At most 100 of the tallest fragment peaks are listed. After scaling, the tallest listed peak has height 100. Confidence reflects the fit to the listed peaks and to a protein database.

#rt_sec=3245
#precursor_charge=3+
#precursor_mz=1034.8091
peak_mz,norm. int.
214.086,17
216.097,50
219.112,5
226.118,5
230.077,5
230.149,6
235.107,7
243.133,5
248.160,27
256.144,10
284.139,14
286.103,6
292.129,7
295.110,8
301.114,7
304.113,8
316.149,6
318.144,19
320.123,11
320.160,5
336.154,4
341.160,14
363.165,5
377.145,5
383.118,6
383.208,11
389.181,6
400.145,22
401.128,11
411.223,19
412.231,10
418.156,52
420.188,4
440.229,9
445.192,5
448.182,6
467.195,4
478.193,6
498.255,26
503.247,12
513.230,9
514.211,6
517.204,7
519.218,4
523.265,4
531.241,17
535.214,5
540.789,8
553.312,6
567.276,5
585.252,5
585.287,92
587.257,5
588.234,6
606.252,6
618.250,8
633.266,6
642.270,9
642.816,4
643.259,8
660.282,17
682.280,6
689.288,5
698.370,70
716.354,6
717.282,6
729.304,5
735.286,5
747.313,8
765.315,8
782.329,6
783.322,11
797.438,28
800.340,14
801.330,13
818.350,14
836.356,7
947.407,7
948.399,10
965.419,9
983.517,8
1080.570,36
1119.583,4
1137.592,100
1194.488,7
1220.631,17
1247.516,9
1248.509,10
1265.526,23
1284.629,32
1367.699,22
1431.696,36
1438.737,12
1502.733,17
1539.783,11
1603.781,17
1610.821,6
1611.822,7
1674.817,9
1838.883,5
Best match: NTSDIESAFGDGAYATAFM[Oxidation]GPWVISSYTK
Match confidence: 0.99
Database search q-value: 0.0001
Organism: Acetivibrio thermocellus
Measured neutral mass: 3101.405 Da
Residues whose order the peaks leave open: N1-T2, S3-D4, G10-G12, T28-K29
Peak assignments:
y2 248.160
y3 411.223
y4 498.255
y5 585.287
y6 698.370
y7 797.438
y8 983.517
y9 1080.570
y9++ 540.789
y10 1137.592
y11 1284.629
y11++ 642.816
y12 1431.696
y12++ 716.354
y13 1502.733
y14 1603.781
y15 1674.817
b2 216.097
b4 418.156
b5 531.241
b6 660.282
b7 747.313
b8 818.350
b9 965.419
b12 1194.488
b13 1265.526
y2-H2O 230.149
y5-H2O 567.276
y5-H2O++ 284.139
y10-H2O 1119.583
y11-CH4SO 1220.631
y12-CH4SO 1367.699
y13-CH4SO 1438.737
y14-CH4SO 1539.783
y15-CH4SO 1610.821
b3-NH3 286.103
b4-H2O 400.145
b4-NH3 401.128
b5-H2O 513.230
b5-NH3 514.211
b6-H2O 642.270
b6-NH3 643.259
b7-H2O 729.304
b8-H2O 800.340
b8-NH3 801.330
b9-H2O 947.407
b9-NH3 948.399
b13-H2O 1247.516
b13-NH3 1248.509
a5 503.247
AF internal 219.112
GDG internal 230.077
AY internal 235.107
IE internal 243.133
GAY internal 292.129
FM[Oxidation] internal 295.110
GDGA internal 301.114
TSD internal 304.113
SDI internal 316.149
YAT-H2O internal 318.144
FGD internal 320.123
TAF internal 320.160
YAT internal 336.154
GPW internal 341.160
SAFG internal 363.165
FGDG internal 377.145
PWV internal 383.208
GPWV internal 440.229
SDIE internal 445.192
TAFM[Oxidation] internal 467.195
y15-CH4SO iso1 1611.822

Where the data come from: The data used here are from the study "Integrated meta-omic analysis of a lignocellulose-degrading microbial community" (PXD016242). Digestion of the proteins employed trypsin. Fragmentation: HCD; instrument: Q Exactive.